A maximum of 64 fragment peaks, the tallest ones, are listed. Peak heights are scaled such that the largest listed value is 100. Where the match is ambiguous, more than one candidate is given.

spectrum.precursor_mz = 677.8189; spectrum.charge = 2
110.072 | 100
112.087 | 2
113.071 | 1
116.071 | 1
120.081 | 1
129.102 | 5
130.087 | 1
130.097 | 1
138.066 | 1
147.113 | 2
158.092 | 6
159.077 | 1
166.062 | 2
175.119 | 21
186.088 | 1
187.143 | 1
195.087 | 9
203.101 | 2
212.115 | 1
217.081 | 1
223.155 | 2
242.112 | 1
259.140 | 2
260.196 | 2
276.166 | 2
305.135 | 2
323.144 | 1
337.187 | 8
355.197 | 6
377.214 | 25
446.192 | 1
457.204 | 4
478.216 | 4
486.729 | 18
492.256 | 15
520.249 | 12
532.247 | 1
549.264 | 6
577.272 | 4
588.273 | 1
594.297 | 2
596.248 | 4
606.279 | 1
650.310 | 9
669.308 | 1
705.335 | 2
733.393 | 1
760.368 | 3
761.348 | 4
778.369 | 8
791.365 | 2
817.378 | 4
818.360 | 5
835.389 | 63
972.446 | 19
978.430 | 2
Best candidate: [Gln->pyro-Glu]-QGTIHGQTGDTTR (confidence 99%)
Elemental formula: C54H87N19O22
Calculated mass: 1353.6273 Da
Share of listed intensity explained: 86%
Backbone bonds with an ion: 8 of 12
From protein: Filaggrin-2 (FLG2, Q5D862)
Protein positions: 2144-2156
Organism: Homo sapiens
Measured neutral mass: 1353.623 Da
Marked peaks: 110.072 H immonium | 835.389 y8 | 377.214 y3 | 175.119 y1 | 972.446 y9 | 486.729 y9^2 | 492.256 a5 | 520.249 b5 | 195.087 int. HG | 650.310 y6 | 778.369 y7 | 549.264 y5 | 158.092 y1-17 | 818.360 y8-17 | 577.272 b6 | 817.378 y8-18 | 478.216 y9-17^2 | 761.348 y7-17 | 112.087 R-17 immonium | 276.166 y2 | 705.335 b7 | 203.101 int. TT | 259.140 y2-17 | 978.430 b10 | 217.081 int. DT | 159.077 int. GT | 669.308 p-17^2 | 242.112 a3 | 186.088 int. GQ | 323.144 int. HGQ

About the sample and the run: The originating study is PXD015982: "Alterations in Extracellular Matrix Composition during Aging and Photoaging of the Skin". The sample under study is from Homo sapiens. Sample conditions: material: skin, inner arm (sun-protected). Proteolytic enzyme: trypsin. Acquisition was done on LTQ Orbitrap Velos.